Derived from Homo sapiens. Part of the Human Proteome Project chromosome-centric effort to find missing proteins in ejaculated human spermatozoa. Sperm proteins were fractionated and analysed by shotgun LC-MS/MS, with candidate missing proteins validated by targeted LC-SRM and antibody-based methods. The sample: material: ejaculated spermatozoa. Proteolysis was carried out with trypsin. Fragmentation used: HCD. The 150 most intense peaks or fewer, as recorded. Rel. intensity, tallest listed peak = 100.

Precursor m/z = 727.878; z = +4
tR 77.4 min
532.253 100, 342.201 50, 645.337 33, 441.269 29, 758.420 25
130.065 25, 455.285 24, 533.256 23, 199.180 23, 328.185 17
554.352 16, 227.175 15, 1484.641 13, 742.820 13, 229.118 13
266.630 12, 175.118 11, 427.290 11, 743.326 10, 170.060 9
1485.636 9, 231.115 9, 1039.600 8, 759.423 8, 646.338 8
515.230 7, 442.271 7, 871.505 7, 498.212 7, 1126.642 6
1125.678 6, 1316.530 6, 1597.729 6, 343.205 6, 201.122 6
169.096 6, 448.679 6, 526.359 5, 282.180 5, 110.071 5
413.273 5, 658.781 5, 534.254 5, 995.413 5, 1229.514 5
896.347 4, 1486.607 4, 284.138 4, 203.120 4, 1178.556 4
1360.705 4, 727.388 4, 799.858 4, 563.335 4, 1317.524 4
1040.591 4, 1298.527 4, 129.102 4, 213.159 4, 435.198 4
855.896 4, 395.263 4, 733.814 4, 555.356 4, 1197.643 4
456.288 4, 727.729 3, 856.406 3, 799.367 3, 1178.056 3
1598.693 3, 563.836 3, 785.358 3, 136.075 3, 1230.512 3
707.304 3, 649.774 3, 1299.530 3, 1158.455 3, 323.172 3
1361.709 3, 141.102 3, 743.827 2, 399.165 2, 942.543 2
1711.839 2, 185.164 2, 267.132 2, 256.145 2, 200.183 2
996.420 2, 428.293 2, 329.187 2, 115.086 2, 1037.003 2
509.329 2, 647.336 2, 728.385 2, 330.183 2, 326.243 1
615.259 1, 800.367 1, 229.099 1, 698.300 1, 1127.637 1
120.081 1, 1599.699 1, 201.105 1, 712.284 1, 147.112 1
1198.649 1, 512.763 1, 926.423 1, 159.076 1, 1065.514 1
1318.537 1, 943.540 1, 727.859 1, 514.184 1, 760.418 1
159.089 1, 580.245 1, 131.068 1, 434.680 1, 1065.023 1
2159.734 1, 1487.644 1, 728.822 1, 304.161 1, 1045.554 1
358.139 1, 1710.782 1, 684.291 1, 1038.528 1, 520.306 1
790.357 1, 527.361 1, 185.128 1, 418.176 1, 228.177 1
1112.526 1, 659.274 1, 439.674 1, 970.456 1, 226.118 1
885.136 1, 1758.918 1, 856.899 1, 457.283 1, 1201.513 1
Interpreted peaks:
- y1, 175.12
- y2, 304.16
- y3, 435.20
- y4, 532.25
- y4^2, 266.63
- y5, 645.34
- y5^2, 323.17
- y6, 758.42
- y7, 871.51
- y8, 942.54
- y9, 1039.60
- y9^2, 520.31
- b2, 227.18
- b3, 342.20
- b4, 455.29
- b5, 554.35
- b15, 1711.84
- y3-NH3, 418.18
- y4-NH3, 515.23
- a2, 199.18
- a4, 427.29
- a5, 526.36
- internal PA-CO, 141.10
- internal AS, 159.08
- internal PA, 169.10
- internal AI, 185.13
- internal LV-CO, 185.16
- internal PM-CO, 201.11
- internal ID-CO, 201.12
- internal LV, 213.16
- internal PM, 229.10
- internal ID, 229.12
- internal PW-CO, 256.15
- internal PAI, 282.18
- internal PW, 284.14
- internal DLV, 328.19
- internal PME, 358.14
- internal PAIL, 395.26
- internal PWD, 399.17
- internal IDLV, 441.27
- imm(H), 110.07
- imm(Y), 136.08
- imm(W), 159.09
- a2 M+1, 200.18
- b2 M+1, 228.18
- y4^2 M+1, 267.13
- internal DLV M+1, 329.19
- b3 M+1, 343.21
- a4 M+1, 428.29
- internal IDLV M+1, 442.27
- b4 M+1, 456.29
- a5 M+1, 527.36
- y4 M+1, 533.26
- b5 M+1, 555.36
- y5 M+1, 646.34
- y5 M+2, 647.34
- y6 M+1, 759.42
- y8 M+1, 943.54
Top candidate: IIDLVPWDDGSTHVYASPAILLPMER
Est. probability: 99%
Bond coverage: 14 of 25
Protein: Sperm microtubule inner protein 8 (SPMIP8, Q6URK8)
Organism: Homo sapiens
Residues whose order the peaks leave open: P6-Y15, A16-S17